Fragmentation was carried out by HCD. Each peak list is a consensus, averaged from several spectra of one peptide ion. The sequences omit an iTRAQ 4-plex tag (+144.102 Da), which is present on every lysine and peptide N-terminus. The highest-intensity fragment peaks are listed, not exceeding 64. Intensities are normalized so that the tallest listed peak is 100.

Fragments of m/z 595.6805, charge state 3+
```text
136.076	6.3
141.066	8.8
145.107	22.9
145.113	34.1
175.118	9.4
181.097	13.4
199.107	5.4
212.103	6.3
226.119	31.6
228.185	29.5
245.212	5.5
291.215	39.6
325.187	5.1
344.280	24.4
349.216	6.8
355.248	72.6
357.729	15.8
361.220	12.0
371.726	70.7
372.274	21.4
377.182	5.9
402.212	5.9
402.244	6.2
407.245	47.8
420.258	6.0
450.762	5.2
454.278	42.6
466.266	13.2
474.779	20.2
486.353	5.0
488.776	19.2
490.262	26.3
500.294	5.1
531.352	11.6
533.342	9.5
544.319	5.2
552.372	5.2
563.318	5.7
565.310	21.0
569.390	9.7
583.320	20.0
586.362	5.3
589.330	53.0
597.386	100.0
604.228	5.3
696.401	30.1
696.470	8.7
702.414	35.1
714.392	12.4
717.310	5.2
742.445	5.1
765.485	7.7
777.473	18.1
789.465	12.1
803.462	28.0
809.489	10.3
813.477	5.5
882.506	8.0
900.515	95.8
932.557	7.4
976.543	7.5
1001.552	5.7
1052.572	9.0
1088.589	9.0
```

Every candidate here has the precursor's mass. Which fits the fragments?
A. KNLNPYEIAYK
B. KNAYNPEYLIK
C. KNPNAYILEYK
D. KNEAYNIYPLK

C

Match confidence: 99%
Fragment matches: imm Y = 136.076, whole tag = 145.107, y1 = 291.215, b4^2 = 371.726, b5^2 = 407.245, y2 = 454.278, b6^2 = 488.776, b2 = 531.352, y3-H2O = 565.310, y3 = 583.320, y4 = 696.401, b4 = 742.445, y5 = 809.489, b5 = 813.477, b6 = 976.543